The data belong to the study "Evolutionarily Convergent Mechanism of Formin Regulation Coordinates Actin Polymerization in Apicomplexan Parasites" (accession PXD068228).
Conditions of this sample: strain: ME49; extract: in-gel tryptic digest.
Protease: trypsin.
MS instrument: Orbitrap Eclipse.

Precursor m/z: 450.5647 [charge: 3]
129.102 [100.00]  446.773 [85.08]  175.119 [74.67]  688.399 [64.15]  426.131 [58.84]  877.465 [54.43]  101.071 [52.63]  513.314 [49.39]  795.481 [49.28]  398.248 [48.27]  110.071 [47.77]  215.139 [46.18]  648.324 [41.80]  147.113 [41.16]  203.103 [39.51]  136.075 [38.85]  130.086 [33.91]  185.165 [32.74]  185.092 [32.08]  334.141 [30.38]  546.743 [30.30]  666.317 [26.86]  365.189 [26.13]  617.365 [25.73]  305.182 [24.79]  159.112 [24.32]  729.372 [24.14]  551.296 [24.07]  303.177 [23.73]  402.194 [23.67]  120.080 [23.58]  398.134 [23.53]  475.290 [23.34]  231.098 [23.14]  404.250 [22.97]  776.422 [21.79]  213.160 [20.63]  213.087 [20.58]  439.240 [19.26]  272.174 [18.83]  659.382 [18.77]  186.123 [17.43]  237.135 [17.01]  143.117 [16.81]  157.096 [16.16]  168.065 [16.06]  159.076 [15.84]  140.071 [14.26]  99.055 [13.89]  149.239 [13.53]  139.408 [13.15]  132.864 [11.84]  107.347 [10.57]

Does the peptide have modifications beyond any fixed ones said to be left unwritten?
No modifications to list.

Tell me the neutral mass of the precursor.
The neutral mass is 1348.672 Da, from (m/z − 1.00728) × 3.

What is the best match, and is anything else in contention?
TEEITKEDVGTK (0.99)

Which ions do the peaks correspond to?
129.102: y1-18
130.086: y1-17
147.113: y1
203.103: a2
213.087: b2-18
231.098: b2
305.182: y3
404.250: y4
439.240: y8^2
551.296: y10-18^2
648.324: y6
776.422: y7
877.465: y8

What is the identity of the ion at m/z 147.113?
The peak at m/z 147.113 is the ion y1, which here means the last residue (K), charge 1+.

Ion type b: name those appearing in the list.
b2.